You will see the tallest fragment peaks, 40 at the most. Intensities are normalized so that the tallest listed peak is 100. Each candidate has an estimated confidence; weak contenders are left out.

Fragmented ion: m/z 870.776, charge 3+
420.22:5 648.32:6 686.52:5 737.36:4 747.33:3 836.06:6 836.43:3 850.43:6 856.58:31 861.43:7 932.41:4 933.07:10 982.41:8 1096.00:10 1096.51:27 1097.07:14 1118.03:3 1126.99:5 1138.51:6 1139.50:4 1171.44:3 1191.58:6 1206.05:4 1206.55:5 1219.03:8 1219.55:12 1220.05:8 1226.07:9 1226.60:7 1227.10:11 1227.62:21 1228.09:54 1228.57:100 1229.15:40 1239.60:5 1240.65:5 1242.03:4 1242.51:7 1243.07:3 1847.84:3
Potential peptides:
#1 [TMTpro]-DTSRPTVFYTGGYNVSTTPSR - 0.90
PTMs: a TMTpro tag on the N-terminus | Calculated mass: 2609.3046 Da | Bond coverage: 5 of 20 | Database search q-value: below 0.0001 | Protein: Secreted tripeptidyl aminopeptidase (KY5_2903c, A0A291Q868) | Position in protein: 102-122 | Taxon: Streptomyces formicae | Precursor neutral mass: 2609.306 Da | Residues whose order the peaks leave open: T2-Y9, G11-N14, S16-R21
Interpreted peaks: y20++ = 1096.51; b8-NH3 = 1191.58; y6 = 648.32; y11 = 1138.51; b1 = 420.22; y12 = 1239.60; b9++ = 686.52; b14++ = 932.41; b10++ = 737.36; y11 iso1 = 1139.50

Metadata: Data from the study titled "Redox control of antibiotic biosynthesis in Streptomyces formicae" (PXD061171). Sampled organism(s): Streptomyces formicae. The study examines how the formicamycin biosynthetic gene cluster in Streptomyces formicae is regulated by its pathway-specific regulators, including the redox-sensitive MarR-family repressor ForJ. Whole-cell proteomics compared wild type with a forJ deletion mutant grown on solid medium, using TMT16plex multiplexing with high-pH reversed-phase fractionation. Conditions of this sample: material: whole-cell biomass; medium: SFM agar; time: 5 days growth. The digest was prepared with trypsin. Setup: Orbitrap Eclipse, CID. Fragments were measured at unit resolution, so match them within 0.5 m/z.